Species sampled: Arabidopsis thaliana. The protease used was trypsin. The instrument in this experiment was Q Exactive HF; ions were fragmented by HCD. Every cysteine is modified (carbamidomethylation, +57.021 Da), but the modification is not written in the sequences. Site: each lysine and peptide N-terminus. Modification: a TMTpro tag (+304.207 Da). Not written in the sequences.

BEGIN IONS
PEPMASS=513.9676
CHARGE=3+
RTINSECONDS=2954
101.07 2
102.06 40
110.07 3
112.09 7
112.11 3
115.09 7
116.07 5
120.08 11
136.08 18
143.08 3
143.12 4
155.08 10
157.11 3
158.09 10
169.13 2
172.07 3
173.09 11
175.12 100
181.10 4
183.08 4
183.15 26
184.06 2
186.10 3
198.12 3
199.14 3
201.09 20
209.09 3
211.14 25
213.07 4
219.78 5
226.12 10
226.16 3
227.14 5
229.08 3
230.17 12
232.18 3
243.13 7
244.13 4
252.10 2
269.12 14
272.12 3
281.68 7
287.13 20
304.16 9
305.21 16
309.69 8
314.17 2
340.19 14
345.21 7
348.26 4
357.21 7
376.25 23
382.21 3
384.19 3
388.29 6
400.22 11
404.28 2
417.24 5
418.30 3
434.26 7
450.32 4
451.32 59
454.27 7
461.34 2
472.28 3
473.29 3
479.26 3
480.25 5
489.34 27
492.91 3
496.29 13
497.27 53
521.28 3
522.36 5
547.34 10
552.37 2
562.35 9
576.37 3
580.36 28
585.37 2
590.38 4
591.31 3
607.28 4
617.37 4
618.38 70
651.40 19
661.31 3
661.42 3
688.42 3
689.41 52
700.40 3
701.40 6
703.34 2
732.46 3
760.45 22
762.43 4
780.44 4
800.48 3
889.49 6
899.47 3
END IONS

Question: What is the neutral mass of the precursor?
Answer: The calculation (m/z − 1.00728) × 3 returns 1538.881 Da.

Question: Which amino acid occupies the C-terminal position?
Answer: Residue: lysine (K).

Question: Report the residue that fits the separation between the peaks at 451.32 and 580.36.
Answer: The residue mass of glutamate (E) is 129.04, which matches the gap of 129.04.

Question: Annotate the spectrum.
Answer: 618.38 is b3 | 451.32 is y1 | 689.41 is b4 | 102.06 is Imm-E | 580.36 is y2 | 489.34 is b2 | 376.25 is b1 | 760.45 is b5 | 651.40 is y3 | 305.21 is whole tag | 562.35 is y2-H2O | 281.68 is y2-H2O^2 | 889.49 is b6 | 590.38 is a3 | 348.26 is a1 | 762.43 is y4-H2O | 780.44 is y4 | 661.42 is a4 | 382.21 is y4-NH3^2 | 226.16 is y1^2 | 272.12 is EAA internal | 461.34 is a2 | 314.17 is IEA internal

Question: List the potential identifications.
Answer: AIEAAEAEK
ID confidence: very strong
Close rivals: -

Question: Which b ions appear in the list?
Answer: b1, b2, b3, b4, b5 and b6.

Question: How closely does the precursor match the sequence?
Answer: Error in ppm: +0.6 (calculated m/z 513.9673).

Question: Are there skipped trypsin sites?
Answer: None were missed.

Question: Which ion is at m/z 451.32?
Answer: m/z 451.32 is labelled y1, which refers to the last residue (K), charge 1+.